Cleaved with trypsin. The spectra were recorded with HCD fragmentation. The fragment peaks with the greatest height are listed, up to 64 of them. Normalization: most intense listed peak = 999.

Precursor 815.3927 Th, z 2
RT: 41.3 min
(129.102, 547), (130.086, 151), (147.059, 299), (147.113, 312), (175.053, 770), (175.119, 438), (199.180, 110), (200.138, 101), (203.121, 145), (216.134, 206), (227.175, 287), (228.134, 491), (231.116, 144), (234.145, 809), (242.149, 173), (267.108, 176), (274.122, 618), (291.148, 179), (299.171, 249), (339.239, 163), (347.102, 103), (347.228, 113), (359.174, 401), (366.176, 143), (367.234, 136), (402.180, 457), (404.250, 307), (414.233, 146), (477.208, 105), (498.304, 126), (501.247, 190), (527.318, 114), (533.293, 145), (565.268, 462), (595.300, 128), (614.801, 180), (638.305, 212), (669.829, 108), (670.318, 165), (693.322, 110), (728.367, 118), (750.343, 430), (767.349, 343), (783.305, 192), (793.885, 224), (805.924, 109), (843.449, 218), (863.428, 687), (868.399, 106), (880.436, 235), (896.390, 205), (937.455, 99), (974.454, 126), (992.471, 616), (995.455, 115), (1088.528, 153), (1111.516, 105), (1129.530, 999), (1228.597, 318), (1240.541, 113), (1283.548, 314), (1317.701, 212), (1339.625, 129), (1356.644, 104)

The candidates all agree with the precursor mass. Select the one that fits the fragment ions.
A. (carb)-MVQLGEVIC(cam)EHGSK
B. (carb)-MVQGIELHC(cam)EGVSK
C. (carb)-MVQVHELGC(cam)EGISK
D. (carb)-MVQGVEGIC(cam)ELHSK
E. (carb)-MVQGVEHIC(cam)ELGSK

C
The number of matched b and y ions is 11 for A, 11 for B, 24 for C, 9 for D and 15 for E.

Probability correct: 99%
Matched peaks: y(1) at 147.113, y(2) at 234.145, y(3) at 347.228, y(4) at 404.250, y(5) at 533.293, y(6) at 693.322, y(7) at 750.343, y(8) at 863.428, y(9) at 992.471, y(10) at 1129.530, y(10)²⁺ at 565.268, y(11) at 1228.597, y(11)²⁺ at 614.801, y(12) at 1356.644, y(13)²⁺ at 728.367, b(1) at 175.053, b(2) at 274.122, b(3) at 402.180, b(4) at 501.247, b(5) at 638.305, b(6) at 767.349, b(7) at 880.436, b(8) at 937.455, b(11) at 1283.548, y(1)-H2O at 129.102, y(1)-NH3 at 130.086, y(2)-H2O at 216.134, y(9)-H2O at 974.454, y(10)-H2O at 1111.516, y(12)-NH3 at 1339.625, y(12)-H2O²⁺ at 669.829, y(12)-NH3²⁺ at 670.318, a(1) at 147.059, int(VQ-CO) at 200.138, int(VQ) at 228.134, int(HE) at 267.108, int(GC(cam)E) at 347.102, int(VHE) at 366.176